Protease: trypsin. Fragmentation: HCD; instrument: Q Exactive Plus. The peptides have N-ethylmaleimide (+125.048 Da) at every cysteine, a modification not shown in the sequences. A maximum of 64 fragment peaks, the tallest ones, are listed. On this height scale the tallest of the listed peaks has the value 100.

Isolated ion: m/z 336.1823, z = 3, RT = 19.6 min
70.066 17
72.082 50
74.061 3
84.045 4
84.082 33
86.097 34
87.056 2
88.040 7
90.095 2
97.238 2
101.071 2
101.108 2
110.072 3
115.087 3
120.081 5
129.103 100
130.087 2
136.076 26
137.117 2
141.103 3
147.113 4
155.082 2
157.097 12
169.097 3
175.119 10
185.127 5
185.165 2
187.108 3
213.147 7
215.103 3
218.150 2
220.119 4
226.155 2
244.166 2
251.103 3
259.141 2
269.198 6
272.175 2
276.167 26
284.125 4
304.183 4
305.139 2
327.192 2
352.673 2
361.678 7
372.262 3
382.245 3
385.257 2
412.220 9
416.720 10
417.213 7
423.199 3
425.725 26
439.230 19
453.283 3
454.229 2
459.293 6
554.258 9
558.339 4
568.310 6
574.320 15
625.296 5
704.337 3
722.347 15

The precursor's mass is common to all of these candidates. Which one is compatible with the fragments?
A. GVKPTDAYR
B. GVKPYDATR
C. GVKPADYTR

Best fit: C
Matched b and y ions: 8 for A, 9 for B and 13 for C.

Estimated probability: 99%
Fragment annotation:
y1: 175.119
y2: 276.167
y3: 439.230
y3^2: 220.119
y4: 554.258
y5: 625.296
y6: 722.347
y6^2: 361.678
y7^2: 425.725
b2: 157.097
b4: 382.245
b5: 453.283
b6: 568.310
y2-NH3: 259.141
y6-H2O: 704.337
y6-H2O^2: 352.673
y7-NH3^2: 417.213
a2: 129.103
int PA-CO: 141.103
int PA: 169.097
int KP: 226.155
int PAD: 284.125
int KPAD: 412.220
Imm-P: 70.066
Imm-V: 72.082
Imm-T: 74.061
Imm-K-NH3: 84.082
Imm-D: 88.040
Imm-K: 101.108
Imm-Y: 136.076